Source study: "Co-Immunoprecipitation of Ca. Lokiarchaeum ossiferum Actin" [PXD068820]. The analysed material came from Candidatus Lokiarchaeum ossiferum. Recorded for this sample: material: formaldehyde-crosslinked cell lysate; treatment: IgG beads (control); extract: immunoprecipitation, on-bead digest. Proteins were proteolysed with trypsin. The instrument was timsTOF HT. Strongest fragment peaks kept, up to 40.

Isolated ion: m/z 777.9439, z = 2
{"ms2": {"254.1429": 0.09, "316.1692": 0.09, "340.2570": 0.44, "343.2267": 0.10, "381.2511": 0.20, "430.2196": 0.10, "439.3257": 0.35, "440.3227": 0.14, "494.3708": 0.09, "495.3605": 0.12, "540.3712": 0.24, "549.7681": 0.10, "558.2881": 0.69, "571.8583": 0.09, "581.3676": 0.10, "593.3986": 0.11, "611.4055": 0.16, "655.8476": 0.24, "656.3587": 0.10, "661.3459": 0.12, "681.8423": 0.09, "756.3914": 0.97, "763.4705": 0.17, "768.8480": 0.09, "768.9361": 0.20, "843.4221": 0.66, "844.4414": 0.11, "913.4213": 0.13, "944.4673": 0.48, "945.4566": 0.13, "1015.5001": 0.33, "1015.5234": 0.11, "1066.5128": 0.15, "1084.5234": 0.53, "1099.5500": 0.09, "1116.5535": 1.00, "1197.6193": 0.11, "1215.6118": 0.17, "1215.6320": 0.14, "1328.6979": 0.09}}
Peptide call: LILVTATSPTPAGEGK, probability 0.99
Modified residues: none
Molecular formula: C69H119N17O23
Monoisotopic mass: 1553.8665 Da
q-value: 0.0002
Source protein: formate--tetrahydrofolate ligase (NEF87_001147, A0ABY6HPN8)
Residues: 57-72
Fragment assignments: 558.2881 [y6]; 756.3914 [y8]; 843.4221 [y9]; 944.4673 [y10]; 1015.5001 [y11]; 1116.5535 [y12]; 1215.6118 [y13]; 1328.6979 [y14]; 340.2570 [b3]; 439.3257 [b4]; 540.3712 [b5]; 611.4055 [b6]; 549.7681 [y12-18^2+]; 1197.6193 [y13-18]; 655.8476 [y14-18^2+]; 593.3986 [b6-18]; 768.9361 [parent-18^2+]